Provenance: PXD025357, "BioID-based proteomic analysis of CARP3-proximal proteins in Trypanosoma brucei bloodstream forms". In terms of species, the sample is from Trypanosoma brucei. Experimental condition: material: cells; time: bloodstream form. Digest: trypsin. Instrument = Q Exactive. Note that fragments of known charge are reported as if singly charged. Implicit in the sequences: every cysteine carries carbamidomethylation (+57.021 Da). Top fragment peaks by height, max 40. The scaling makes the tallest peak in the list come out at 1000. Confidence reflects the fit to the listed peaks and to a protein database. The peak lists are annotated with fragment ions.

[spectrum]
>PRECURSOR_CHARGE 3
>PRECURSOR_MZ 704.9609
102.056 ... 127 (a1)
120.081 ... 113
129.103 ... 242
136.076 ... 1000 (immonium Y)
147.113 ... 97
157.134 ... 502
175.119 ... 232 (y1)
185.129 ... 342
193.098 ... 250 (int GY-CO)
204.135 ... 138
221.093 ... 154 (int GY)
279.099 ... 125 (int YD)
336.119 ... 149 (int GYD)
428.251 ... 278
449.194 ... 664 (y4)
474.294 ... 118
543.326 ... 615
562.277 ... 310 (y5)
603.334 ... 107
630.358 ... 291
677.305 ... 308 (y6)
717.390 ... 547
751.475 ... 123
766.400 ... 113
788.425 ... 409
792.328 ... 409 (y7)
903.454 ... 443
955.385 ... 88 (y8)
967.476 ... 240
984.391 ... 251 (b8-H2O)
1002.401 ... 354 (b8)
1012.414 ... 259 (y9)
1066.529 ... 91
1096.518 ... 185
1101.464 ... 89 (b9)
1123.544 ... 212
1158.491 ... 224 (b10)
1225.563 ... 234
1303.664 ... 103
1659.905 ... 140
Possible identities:
  EDEERLDDVGYDDIGGCR, 0.90
Mods: only the fixed ones | Molecular formula: C84H129N25O37S | Monoisotopic mass: 2111.8702 Da | Precursor error: -4.4 ppm | Intensity explained: 47% | Cleavages seen: 8 of 17 | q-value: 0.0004 | Protein's organism: Trypanosoma brucei | Neutral mass: 2111.861 Da